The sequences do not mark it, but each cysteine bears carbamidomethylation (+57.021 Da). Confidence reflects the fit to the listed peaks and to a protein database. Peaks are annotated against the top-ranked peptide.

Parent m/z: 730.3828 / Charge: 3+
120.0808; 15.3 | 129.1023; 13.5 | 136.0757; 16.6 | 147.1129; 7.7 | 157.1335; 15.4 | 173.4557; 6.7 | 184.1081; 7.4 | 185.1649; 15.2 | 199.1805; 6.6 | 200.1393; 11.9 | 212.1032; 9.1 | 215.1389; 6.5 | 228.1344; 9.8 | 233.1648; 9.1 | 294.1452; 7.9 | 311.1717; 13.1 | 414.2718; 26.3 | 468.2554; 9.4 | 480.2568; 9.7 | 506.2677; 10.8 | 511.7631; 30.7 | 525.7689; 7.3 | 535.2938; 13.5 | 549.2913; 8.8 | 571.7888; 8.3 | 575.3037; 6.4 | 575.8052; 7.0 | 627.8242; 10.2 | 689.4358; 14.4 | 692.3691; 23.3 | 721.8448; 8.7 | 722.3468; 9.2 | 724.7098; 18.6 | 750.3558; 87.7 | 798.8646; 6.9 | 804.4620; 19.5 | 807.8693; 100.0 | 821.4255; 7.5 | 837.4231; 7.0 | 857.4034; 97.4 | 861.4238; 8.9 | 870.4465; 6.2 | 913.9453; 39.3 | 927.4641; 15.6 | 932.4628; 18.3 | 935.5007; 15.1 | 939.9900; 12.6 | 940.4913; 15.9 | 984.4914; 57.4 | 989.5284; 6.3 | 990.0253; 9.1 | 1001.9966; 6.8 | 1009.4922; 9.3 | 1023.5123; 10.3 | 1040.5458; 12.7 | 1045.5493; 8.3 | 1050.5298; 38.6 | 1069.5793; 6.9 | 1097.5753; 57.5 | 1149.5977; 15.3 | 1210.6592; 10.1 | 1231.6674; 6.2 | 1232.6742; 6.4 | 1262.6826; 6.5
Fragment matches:
- imm(F), 120.0808
- y1-H2O, 129.1023
- y1, 147.1129
- a2, 184.1081
- b2, 212.1032
- b3-NH3, 294.1452
- b3, 311.1717
- y4, 414.2718
- y8++, 468.2554
- y9++, 525.7689
- y10++, 575.3037
- y10++ isotope, 575.8052
- b11++, 627.8242
- y6, 689.4358
- y18+++, 692.3691
- parent-NH3+++, 724.7098
- y7, 804.4620
- b8, 927.4641
- y8, 935.5007
- y16++, 939.9900
- y16++ isotope, 940.4913
- y17++, 989.5284
- y17++ isotope, 990.0253
- b9-NH3, 1023.5123
- b9, 1040.5458
- y9, 1050.5298
- y10, 1149.5977
- y11, 1262.6826
Proposed peptide: NPVDMKEILVDMDFKPGIK
Probability: 99%
Other candidates: none in contention
Modified residues: none | Calculated mass: 2188.1272 Da | Precursor error: -0.3 ppm | Intensity explained: 33% | Precursor neutral mass: 2188.127 Da | Stretches of unproven order: D4-I8, F14-K15, P16-I18

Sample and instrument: Proteomic stable isotope probing was used to identify active members of mouse cecal microbiota that assimilate carbon from glucose. Cecal microbiota were incubated anaerobically in deoxygenated M9 medium with 100% U-13C glucose, and proteins were analysed by metaproteomics to measure 13C incorporation. Recorded for this sample: organism: mouse cecal microbiota; treatment: 100% U-13C glucose labelling; medium: deoxygenated M9 medium with 0.3 g/L sodium thioglycolate; setting: anaerobic incubation. Enzyme: trypsin. How were the spectra acquired? On Orbitrap Fusion Lumos, using HCD.